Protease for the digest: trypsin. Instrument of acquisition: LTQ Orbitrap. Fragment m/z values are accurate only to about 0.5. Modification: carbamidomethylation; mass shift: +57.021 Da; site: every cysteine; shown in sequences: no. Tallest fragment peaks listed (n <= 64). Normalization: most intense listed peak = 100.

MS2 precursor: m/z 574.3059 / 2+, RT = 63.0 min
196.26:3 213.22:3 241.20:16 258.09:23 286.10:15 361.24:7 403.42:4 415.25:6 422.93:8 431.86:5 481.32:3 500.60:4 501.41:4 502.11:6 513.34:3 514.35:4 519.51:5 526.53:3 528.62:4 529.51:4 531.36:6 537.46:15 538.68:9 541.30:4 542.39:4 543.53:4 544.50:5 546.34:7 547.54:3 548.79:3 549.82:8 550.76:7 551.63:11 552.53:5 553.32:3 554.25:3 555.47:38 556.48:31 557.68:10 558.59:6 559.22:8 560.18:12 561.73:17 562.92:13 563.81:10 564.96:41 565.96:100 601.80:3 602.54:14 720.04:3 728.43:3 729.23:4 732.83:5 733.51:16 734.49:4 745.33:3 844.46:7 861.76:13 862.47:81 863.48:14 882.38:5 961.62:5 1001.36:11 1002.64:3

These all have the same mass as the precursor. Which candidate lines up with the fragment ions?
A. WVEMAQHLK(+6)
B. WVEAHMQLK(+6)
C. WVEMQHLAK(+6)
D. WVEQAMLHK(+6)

It is A, WVEMAQHLK(+6). For the b and y ions, the match counts are 13 for A, 8 for B, 9 for C and 10 for D.

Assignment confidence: secure, 99%
Fragment annotation:
| m/z | ion |
|---|---|
| 258.09 | a2 |
| 286.10 | b2 |
| 403.42 | y3 |
| 415.25 | b3 |
| 514.35 | y4-NH3 |
| 531.36 | y4 |
| 546.34 | b4 |
| 564.96 | p-H2O++ |
| 602.54 | y5 |
| 728.43 | b6-NH3 |
| 733.51 | y6 |
| 734.49 | y6 13C |
| 745.33 | b6 |
| 844.46 | y7-H2O |
| 862.47 | y7 |
| 863.48 | y7 13C |
| 882.38 | b7 |
| 961.62 | y8 |